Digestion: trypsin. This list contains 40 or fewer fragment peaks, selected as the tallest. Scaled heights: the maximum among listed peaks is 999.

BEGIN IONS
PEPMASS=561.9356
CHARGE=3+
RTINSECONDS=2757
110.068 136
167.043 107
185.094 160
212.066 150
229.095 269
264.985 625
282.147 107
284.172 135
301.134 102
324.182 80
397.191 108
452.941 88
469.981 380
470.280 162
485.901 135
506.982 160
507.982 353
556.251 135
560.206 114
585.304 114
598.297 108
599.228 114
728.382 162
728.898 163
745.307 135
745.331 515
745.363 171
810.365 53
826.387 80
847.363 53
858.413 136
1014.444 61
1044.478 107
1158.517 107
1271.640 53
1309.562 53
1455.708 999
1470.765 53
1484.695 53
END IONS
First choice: NNPSINWIC[+57.0215]DSVHK
How sure: 99%
Other candidates: -
Chemical formula: C72H110N22O23S | Bond coverage: 9 of 13 | Neutral mass: 1682.785 Da | Order not shown by the fragments: P3-S4, S11-V12, H13-K14
Ions assigned: 284.172 y2 +HK | 470.280 y4 +SV | 585.304 y5 +D | 745.331 y6 +C[+57.0215] | 858.413 y7 +I | 1044.478 y8 +W | 1158.517 y9 +N | 1271.640 y10 +I | 1455.708 y12 +PS | 229.095 b2 +NN | 826.387 b7 | 212.066 b2-17 | 556.251 parent-17^3 | 185.094 internal PS | 598.297 internal PSINW